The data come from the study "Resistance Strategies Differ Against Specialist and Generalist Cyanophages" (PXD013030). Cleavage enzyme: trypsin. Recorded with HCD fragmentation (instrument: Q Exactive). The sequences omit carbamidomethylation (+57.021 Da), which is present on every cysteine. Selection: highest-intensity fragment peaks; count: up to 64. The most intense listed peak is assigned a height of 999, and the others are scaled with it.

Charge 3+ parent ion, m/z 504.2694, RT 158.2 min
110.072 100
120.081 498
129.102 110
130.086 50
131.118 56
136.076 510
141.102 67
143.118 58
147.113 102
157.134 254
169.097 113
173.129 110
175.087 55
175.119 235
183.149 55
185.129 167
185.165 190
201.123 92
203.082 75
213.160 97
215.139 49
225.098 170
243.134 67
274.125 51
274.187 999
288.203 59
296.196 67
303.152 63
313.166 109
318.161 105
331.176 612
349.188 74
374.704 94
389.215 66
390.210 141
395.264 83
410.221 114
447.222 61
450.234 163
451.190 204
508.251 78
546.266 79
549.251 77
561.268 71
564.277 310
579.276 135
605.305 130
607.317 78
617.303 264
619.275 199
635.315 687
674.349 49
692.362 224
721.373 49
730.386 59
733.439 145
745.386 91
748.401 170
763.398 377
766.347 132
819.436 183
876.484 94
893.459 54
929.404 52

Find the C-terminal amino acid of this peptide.
Lysine, i.e. K.

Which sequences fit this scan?
  HSPELAIALETW(ox)K: 90%

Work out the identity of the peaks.
147.113 (y1), 349.188 (y2), 450.234 (y3), 579.276 (y4), 692.362 (y5), 763.398 (y6), 876.484 (y7), 225.098 (b2), 451.190 (b4), 564.277 (b5), 635.315 (b6), 318.161 (b6++), 748.401 (b7), 374.704 (b7++), 819.436 (b8), 410.221 (b8++), 129.102 (y1-H2O), 130.086 (y1-NH3), 331.176 (y2-H2O), 561.268 (y4-H2O), 674.349 (y5-H2O), 745.386 (y6-H2O), 546.266 (b5-H2O), 617.303 (b6-H2O), 730.386 (b7-H2O), 607.317 (a6), 110.072 (imm. H)